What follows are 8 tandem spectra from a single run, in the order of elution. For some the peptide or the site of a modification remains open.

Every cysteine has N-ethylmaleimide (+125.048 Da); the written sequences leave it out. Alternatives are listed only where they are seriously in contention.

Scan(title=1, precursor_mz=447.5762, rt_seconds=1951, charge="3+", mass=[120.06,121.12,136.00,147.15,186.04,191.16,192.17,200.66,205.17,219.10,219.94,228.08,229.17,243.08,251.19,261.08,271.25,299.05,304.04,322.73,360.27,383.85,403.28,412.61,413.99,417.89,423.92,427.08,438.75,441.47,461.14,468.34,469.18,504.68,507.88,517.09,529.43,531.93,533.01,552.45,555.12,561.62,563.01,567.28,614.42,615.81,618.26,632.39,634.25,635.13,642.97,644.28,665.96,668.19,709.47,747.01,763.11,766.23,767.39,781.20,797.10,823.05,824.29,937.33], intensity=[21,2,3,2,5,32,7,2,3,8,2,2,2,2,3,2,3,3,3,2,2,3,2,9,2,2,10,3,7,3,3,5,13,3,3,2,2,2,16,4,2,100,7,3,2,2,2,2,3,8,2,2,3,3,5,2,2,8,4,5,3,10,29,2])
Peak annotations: y1 +K (147.15), y3 +GR (360.27), y4 +T (461.14), y7 +GFT (766.23), y7^2 (383.85), y8^2 +G (412.61), y9^2 +L (469.18), y11^2 +GA (533.01), y12^2 +G (561.62), y13^3 +F (423.92), b2 +AF (219.10), b6 (517.09), a2 (191.16), immonium F (120.06), y7 iso1 (767.39)
Rank 1: AFGGALGGFTTGRK isolated at M+1 0.99
Molecular formula: C60H94N18O17

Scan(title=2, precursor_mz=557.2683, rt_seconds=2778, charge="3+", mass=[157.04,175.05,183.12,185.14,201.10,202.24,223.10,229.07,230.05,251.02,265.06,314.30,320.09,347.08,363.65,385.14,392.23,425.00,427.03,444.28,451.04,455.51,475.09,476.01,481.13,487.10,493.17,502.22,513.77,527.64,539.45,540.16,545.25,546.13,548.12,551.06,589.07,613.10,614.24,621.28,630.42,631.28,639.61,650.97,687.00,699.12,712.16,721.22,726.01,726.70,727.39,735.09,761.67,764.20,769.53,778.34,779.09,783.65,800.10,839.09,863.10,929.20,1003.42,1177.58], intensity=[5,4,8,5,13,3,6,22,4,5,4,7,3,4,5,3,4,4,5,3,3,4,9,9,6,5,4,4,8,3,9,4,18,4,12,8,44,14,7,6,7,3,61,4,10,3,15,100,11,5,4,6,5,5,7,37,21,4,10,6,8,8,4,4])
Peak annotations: y1 +R (175.05), y3 +GD (347.08), y5 +HE (613.10), y6 +L (726.01), y9^2 +SYI (545.25), y10^2 +S (589.07), y11^2 +T (639.61), y12^2 +Y (721.22), y13^2 +D (778.34), b2 +LD (229.07), b3 +Y (392.23), b4 +T (493.17), y1-18 (157.04), a2 (201.10), b4-18 or y12-18^3 (475.09), y12-17^2 or y12-18^2 (712.16), precursor-18^3 (551.06), y5 iso1 (614.24)
Rank 1: LDYTSSYILHEGDR isolated at M+1 0.99
Molecular formula: C73H109N19O26

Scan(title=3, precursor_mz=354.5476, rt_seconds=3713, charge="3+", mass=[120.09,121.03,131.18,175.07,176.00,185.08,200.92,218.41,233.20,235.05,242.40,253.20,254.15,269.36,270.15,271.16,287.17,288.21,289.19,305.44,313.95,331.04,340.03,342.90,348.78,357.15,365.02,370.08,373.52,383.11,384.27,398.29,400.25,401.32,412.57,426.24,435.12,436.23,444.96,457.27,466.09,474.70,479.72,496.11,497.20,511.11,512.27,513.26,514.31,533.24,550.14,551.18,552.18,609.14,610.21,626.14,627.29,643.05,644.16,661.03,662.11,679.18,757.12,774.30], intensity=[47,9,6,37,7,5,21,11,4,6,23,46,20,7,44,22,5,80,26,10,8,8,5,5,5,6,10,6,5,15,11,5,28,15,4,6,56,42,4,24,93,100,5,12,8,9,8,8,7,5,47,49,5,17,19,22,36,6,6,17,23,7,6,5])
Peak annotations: y1 +R (175.07), y2 +L (288.21), y3 +F (435.12), y4 +D (550.14), y7^2 +RLQ (474.70), b2 +IR (270.15), b3 +L (383.11), b4 +Q (511.11), b5 +D (626.14), immonium F (120.09)
Rank 1: IRLQDFLR isolated at M+1 0.99
Molecular formula: C48H81N15O12

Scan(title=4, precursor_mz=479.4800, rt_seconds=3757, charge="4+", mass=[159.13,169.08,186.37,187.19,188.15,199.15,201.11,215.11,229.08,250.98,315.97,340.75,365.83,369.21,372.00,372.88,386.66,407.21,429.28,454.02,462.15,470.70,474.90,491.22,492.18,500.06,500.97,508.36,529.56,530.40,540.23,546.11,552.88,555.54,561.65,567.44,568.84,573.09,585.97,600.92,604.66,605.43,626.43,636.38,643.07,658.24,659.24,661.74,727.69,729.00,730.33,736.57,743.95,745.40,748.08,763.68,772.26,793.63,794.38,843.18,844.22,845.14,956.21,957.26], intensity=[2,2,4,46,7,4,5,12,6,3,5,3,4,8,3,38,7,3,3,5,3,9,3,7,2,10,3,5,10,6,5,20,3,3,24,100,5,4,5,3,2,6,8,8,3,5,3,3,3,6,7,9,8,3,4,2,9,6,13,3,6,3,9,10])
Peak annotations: y3 +GHR (369.21), y4 +M (500.06), y6 +PM[Oxidation] (743.95), y10^2 (636.38), y12^2 +SL (736.57), y13^3 +D (529.56), b2 +TI (215.11), a2 (187.19), y6^2 or y9-18^3 (372.88), y14^3 or y9^2 (567.44), y4 iso1 (500.97)
Rank 1: TIIDSLHEFNPM[Oxidation]MGHR isolated at M+1 0.80; or TIIDSLHEFNPMM[Oxidation]GHR isolated at M+1 0.20

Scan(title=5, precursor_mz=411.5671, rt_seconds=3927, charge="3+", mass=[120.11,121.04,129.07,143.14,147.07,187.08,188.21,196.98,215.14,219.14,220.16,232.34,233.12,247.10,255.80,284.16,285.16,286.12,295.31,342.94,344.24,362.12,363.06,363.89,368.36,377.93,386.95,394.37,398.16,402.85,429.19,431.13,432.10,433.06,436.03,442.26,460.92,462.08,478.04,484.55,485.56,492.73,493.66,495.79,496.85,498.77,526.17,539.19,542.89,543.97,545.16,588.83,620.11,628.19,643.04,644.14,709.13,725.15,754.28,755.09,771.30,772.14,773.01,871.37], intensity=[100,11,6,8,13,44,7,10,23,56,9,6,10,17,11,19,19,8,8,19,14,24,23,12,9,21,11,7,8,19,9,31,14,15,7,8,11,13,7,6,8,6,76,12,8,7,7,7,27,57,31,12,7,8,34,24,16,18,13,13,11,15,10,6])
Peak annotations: y1 +K (147.07), y2 +H (284.16), y3 +F (431.13), y6 +QVI (771.30), y8^2 +DV (493.66), y9^2 +V (542.89), b2 +FV (247.10), b3 +D (362.12), b5^2 +VQ (295.31), y1-18 (129.07), y4-18 (526.17), a2 (219.14), immonium F (120.11)
Rank 1: FVDVQVIFHK isolated at M+1 0.99
Molecular formula: C60H90N14O14

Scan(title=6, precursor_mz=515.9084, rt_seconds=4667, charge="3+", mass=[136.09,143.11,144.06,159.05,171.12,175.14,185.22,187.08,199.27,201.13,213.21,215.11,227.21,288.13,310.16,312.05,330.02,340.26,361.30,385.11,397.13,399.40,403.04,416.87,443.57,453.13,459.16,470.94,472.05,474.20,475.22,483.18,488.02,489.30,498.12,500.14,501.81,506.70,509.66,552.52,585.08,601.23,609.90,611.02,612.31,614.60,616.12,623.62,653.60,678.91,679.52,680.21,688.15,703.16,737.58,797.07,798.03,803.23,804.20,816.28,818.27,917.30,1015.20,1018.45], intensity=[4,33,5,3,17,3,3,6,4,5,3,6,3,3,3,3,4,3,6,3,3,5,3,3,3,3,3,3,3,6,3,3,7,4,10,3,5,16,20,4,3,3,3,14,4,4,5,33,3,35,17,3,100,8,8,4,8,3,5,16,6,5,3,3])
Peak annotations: y1 +R (175.14), y2 +W (361.30), y3 +L (474.20), y4 +H (611.02), y5^2 +W (399.40), y8^2 +CGY (623.62), y9^2 +E (688.15), y10^2 +V (737.58), b2 +AV (171.12), b5 +ECG (585.08), y9-18^2 (678.91), a2 (143.11), immonium Y (136.09), immonium W (159.05)
Rank 1: AVECGYWHLWR isolated at M+1 0.99
Molecular formula: C73H97N19O17S

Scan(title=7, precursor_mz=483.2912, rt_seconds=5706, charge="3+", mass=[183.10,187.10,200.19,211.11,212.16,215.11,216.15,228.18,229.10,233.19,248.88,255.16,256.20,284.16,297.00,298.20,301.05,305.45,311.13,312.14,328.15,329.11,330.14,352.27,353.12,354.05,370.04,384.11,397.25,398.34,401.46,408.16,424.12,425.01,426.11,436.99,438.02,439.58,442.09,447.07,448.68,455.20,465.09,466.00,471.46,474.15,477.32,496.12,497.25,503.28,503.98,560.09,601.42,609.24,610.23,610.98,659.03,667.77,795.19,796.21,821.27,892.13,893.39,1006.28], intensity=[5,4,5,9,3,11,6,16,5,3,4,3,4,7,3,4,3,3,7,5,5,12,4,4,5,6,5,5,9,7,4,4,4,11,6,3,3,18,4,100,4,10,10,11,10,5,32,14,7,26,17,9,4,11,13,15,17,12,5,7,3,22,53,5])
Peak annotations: y4 (496.12), y5 +I (609.24), y6 +W (795.19), y7^2 +P (447.07), y8^2 +L (503.28), y9^2 +L (560.09), y10^2 +T (610.23), y11^2 +N (667.77), b2 +LN (228.18), b3 +T (329.11), b4 +L (442.09), b2-17 (211.11), b3-18 (311.13), b4-18 (424.12), a3 (301.05), y3 or b4-17 (425.01)
Rank 1: LNTLLPWIAHIR isolated at M+1 0.99
Molecular formula: C69H111N19O15

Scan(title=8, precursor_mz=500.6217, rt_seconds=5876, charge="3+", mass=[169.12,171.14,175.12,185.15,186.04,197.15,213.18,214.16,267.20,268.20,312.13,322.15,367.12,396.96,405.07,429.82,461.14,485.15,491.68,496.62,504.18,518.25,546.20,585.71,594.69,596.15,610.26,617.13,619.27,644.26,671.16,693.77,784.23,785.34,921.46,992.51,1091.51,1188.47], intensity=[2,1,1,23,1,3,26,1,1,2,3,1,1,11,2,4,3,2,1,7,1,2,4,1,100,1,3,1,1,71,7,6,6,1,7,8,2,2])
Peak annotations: y4 (671.16), y5 +I (784.23), y6 +H (921.46), y6^2 (461.14), y7 +A (992.51), y7^2 (496.62), y8 +V (1091.51), y8^2 (546.20), y9 +P (1188.47), y9^2 (594.69), y9^3 (396.96), y10^2 +V (644.26), y10^3 (429.82), y11^2 +V (693.77), b2 +LV (213.18), b3 +V (312.13), a2 (185.15), y5 iso1 (785.34)
Rank 1: LVVPVAHIWYFR 0.99
Molecular formula: C76H110N18O14

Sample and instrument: Proteins were cut into peptides with trypsin. Acquisition: HCD on Orbitrap Fusion Lumos. Low-resolution MS/MS; allow 0.5 m/z on fragment masses.